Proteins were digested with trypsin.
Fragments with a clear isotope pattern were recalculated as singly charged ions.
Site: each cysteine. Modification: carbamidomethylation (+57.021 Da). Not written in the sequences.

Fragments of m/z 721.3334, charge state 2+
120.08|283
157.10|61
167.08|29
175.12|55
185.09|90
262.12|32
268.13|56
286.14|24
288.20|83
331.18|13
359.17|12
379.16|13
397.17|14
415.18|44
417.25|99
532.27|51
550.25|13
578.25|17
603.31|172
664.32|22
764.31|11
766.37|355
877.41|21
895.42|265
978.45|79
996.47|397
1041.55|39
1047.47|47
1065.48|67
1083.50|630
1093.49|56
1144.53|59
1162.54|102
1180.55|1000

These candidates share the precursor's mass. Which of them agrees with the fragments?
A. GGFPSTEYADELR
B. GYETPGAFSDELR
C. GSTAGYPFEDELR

A = GGFPSTEYADELR. Counting the matched b and y ions gives 13 for A, 5 for B and 4 for C.

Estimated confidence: 99%
Annotated peaks:
- y1, 175.12
- y2, 288.20
- y3, 417.25
- y4, 532.27
- y5, 603.31
- y6, 766.37
- y7, 895.42
- y8, 996.47
- y9, 1083.50
- y10, 1180.55
- y11^2, 664.32
- b3, 262.12
- b4, 359.17
- y7-18, 877.41
- y8-18, 978.45
- y9-18, 1065.48
- y10-18, 1162.54
- a4, 331.18
- PS-28 internal, 157.10
- PS-18 internal, 167.08
- PS internal, 185.09
- PST-18 internal, 268.13
- PST internal, 286.14
- PSTE internal, 415.18
- PSTEY internal, 578.25
- imm. F, 120.08